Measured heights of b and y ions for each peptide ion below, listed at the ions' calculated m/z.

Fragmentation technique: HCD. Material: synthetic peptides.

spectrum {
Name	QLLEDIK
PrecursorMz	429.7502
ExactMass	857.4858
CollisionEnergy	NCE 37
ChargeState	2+
        n        mz        RA       ion
        1   147.113       100        y1
        2   242.150         5        b2
        3   260.197       100        y2
        4   355.234         2        b3
        5   375.224        24        y3
        6   504.266        33        y4
        7   617.350        32        y5
        8   730.435         2        y6
}

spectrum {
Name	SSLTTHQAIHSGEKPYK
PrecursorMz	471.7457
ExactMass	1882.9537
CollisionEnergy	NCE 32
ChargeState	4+
        n        mz        RA       ion
        1   147.113        51        y1
        2   175.071        58        b2
        3   270.145        21      y7^3
        4   288.155         4        b3
        5   310.176        12        y2
        6   404.714        11      y7^2
        7   407.229        54        y3
        8   465.577        65     y12^3
        9   473.243        45      y8^2
       10   493.251        28     b14^3
       11   499.260        51     y13^3
       12   529.785         9      y9^2
       13   532.943       100     y14^3
       14   535.324        19        y4
       15   538.778         4     b10^2
       16   565.304        33     y10^2
       17   570.637        61     y15^3
       18   582.294         4     b11^2
       19   599.648        48     y16^3
       20   610.805         6     b12^2
       21   627.310         5        b6
       22   629.333        41     y11^2
       23   675.326        10     b13^2
       24   697.862        68     y12^2
       25   721.388        28        y6
       26   739.373        23     b14^2
       27   748.386        55     y13^2
       28   798.910        45     y14^2
       29   808.420        63        y7
       30   826.405         5        b8
       31   945.479        24        y8
       32  1129.600        10       y10
       33  1257.659         5       y11
}

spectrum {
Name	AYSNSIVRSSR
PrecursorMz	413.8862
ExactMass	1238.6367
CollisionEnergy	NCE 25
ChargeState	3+
        n        mz        RA       ion
        1   235.108         7        b2
        2   402.738        12      y7^2
        3   459.759         9      y8^2
        4   503.275       100      y9^2
        5   584.807        17     y10^2
}

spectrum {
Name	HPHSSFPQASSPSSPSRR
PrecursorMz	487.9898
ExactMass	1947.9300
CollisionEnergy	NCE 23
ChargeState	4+
        n        mz        RA       ion
        1   175.119         1        y1
        2   235.119         4        b2
        3   273.625         1      b5^2
        4   347.159         8      b6^2
        5   393.714         5      y7^2
        6   395.685         6      b7^2
        7   419.550       100     y12^3
        8   437.230         5      y8^2
        9   459.714        18      b8^2
       10   480.746        31      y9^2
       11   495.233         8      b9^2
       12   516.265        56     y10^2
       13   538.749         1     b10^2
       14   546.242         4        b5
       15   572.280         8     y16^3
       16   580.294        22     y11^2
       17   604.631         2     y17^3
       18   628.821        44     y12^2
       19   693.310        31        b6
       20   702.355        10     y13^2
}

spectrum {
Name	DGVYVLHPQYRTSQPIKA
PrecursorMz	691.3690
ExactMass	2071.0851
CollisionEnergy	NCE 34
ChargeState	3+
        n        mz        RA       ion
        1   173.056        22        b2
        2   218.150        70        y2
        3   272.124       100        b3
        4   331.234         2        y3
        5   428.287        15        y4
        6   435.187        36        b4
        7   532.298         1      y9^2
        8   534.256        17        b5
        9   596.328         3     y10^2
       10   644.854        45     y11^2
       11   647.340         9        b6
       12   713.383        27     y12^2
       13   744.425         2        y7
       14   758.881         2     b13^2
       15   769.926        16     y13^2
       16   784.399        10        b7
       17   819.460        14     y14^2
       18   822.910        22     b14^2
       19   871.436         6     b15^2
       20   900.526         1        y8
       21   900.991        20     y15^2
       22   927.979         5     b16^2
       23  1063.589         3        y9
       24  1191.648         3       y10
       25  1288.701        26       y11
}

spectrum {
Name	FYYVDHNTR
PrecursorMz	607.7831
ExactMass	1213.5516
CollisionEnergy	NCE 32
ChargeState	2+
        n        mz        RA       ion
        1   175.119        12        y1
        2   264.138         5      y4^2
        3   276.167         4        y2
        4   311.139        66        b2
        5   321.651        11      y5^2
        6   371.186        12      y6^2
        7   390.210        13        y3
        8   452.717        59      y7^2
        9   474.202        17        b3
       10   527.268        72        y4
       11   534.249        29      y8^2
       12   642.295        69        y5
       13   688.298         1        b5
       14   741.364        62        y6
       15   825.357         2        b6
       16   904.427       100        y7
       17  1067.490        12        y8
}

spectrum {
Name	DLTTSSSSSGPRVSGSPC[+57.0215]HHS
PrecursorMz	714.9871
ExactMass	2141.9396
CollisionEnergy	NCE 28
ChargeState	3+
        n        mz        RA       ion
        1   106.050         2        y1
        2   229.118        39        b2
        3   243.109        12        y2
        4   330.166        22        b3
        5   380.168         1        y3
        6   518.246         2        b5
        7   605.278         3        b6
        8   610.783         4     y11^2
        9   637.251         4        y5
       10   639.294        17     y12^2
       11   682.810        11     y13^2
       12   726.326        16     y14^2
       13   769.842        29     y15^2
       14   779.342         2        b8
       15   813.358        62     y16^2
       16   856.874       100     y17^2
       17   907.398        97     y18^2
       18   957.922        91     y19^2
       19  1019.456         3     b20^2
}